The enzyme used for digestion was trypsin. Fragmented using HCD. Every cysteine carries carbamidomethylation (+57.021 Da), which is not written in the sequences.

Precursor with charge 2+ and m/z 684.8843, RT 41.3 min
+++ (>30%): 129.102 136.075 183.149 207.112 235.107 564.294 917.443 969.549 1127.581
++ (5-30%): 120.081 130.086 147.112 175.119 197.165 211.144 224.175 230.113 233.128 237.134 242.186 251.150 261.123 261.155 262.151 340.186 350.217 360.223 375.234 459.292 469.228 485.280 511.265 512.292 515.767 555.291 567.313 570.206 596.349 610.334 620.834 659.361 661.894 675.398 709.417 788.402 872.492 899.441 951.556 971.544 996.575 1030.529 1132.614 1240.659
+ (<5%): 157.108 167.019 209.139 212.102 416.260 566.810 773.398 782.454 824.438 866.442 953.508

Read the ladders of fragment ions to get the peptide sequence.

Precursor at m/z 684.8843 and 2+, hence neutral mass 1367.754 Da.

y-ion ladder, read starting at the C-terminus, from H2O plus a proton (19.018):
y1 175.119: +156.101 = R
y2 262.151: +87.032 = S
y3 375.234: +113.083 = L/I
y4 512.292: +137.058 = H
y5 659.361: +147.069 = F
y6 788.402: +129.041 = E
y7 917.443: +129.041 = maybe E
y8 1030.529: +113.086 = L/I
y9 1127.581: +97.052 = P
y10 1240.659: +113.078 = L/I
From the last y ion up to MH+: 128.10 = K

So far the sequence reads KLPL{129.041}EFHLSR, with masses in place of the unread parts. L stands for leucine or isoleucine, which have the same mass.

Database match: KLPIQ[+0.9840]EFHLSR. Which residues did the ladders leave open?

129.041: Q[+0.9840], 129.043 by calculation
The peptide's calculated mass is 1367.756 Da.

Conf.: firm, 99%
Annotated peaks: y1 175.119; y2 262.151; y3 375.234; y4 512.292; y5 659.361; y6 788.402; y7 917.443; y8 1030.529; y8++ 515.767; y9 1127.581; y9++ 564.294; y10 1240.659; y10++ 620.834; b2 242.186; y1-H2O 157.108; y7-H2O 899.441; y9-H2O++ 555.291; b2-H2O 224.175; int. PIQ[+0.9840] 340.186; int. PIQ[+0.9840]E 469.228; immonium F 120.081